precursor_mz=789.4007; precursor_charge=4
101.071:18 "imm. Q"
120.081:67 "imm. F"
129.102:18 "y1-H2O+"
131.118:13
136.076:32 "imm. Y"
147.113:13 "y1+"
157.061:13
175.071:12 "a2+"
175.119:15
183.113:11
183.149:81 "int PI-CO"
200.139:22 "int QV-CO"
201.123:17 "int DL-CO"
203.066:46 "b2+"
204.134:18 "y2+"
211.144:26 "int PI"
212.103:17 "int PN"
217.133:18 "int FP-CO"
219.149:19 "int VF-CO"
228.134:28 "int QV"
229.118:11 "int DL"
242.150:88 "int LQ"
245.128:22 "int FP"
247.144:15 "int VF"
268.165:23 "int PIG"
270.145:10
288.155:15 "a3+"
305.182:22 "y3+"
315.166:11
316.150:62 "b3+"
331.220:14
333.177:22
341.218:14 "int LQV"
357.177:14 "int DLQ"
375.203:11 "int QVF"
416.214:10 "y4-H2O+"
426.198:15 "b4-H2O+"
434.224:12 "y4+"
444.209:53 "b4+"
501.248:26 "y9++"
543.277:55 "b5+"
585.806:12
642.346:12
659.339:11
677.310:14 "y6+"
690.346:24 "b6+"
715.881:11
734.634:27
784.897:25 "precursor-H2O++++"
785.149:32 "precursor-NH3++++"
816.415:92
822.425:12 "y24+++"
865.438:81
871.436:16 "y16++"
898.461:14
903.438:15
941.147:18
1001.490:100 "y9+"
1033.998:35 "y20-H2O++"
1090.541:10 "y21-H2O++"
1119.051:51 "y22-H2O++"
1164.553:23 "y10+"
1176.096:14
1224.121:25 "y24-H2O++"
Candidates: {"SDLQVFPIGLGTNAVGGHNLYPNLNEETGK": "good"}
Chemical formula: C139H216N38O46 | Intensity explained: 75% | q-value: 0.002 | Protein: Aldo-keto reductase IolS (iolS, P46336) | Location: 9-38 | Protein's organism: Bacillus subtilis | Precursor neutral mass: 3153.574 Da | Order not shown by the fragments: S1-D2, P7-A14, V15-L20, P22-L24, N25-E26

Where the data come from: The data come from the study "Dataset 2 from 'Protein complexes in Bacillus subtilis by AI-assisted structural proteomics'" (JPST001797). Taxon: Bacillus subtilis subsp. subtilis str. 168. Whole-cell crosslinking mass spectrometry maps protein-protein interactions in Bacillus subtilis. Cells were crosslinked in suspension with the cleavable crosslinker DSSO, lysed, and this dataset covers the cell debris (insoluble) proteome, digested, enriched and fractionated by strong cation exchange and peptide size exclusion chromatography. Interactions were used to validate AlphaFold-Multimer structural models. Conditions of this sample: strain: 168; material: cell debris (insoluble fraction); treatment: in-cell crosslinking with DSSO; fraction: SCX 2, SEC 6. The protein sample was treated with trypsin for digestion. MS/MS acquired on Q Exactive HF.